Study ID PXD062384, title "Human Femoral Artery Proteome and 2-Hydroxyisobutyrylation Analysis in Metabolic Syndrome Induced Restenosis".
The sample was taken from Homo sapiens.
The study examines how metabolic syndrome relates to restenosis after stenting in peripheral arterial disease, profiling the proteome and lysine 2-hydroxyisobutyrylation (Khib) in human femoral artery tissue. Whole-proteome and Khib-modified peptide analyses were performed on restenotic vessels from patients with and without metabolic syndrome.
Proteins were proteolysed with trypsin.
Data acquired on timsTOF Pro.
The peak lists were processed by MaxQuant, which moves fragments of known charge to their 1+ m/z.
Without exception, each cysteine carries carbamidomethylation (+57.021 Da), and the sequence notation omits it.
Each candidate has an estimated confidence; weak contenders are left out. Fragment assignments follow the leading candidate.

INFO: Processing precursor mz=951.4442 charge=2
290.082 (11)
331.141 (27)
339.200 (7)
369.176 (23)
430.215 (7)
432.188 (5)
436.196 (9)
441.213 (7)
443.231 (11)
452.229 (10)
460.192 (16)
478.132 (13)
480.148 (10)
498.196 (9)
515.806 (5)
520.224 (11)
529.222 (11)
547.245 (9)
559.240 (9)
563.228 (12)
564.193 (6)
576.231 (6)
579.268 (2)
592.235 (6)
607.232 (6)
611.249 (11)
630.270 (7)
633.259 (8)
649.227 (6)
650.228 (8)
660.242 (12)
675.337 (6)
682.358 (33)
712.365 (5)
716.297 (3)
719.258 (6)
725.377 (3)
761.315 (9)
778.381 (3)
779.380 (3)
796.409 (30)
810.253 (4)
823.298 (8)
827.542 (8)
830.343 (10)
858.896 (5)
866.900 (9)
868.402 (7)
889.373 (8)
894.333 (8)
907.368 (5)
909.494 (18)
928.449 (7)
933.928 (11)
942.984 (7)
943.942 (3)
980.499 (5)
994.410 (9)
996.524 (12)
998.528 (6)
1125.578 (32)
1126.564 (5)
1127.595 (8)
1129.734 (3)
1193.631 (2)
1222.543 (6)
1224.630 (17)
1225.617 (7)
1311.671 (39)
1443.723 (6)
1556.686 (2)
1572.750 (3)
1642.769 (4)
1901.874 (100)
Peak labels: y11+ at 1311.671; y5+ at 682.358; y9+ at 1125.578; y6+ at 796.409; b3+ at 331.141; y7+ at 909.494; y10+ at 1224.630; b4+ at 460.192; y8+ at 996.524; b6-H2O+ at 660.242; y3+ at 441.213; y6-NH3+ at 779.380; y6-H2O+ at 778.381
Top candidate: GLCEMSVESLNLQEHR (99%)
Calculated mass: 1900.8771 Da
Precursor mass error: -1.7 ppm
Bond coverage: 10 of 15
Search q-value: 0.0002
Taxon: Homo sapiens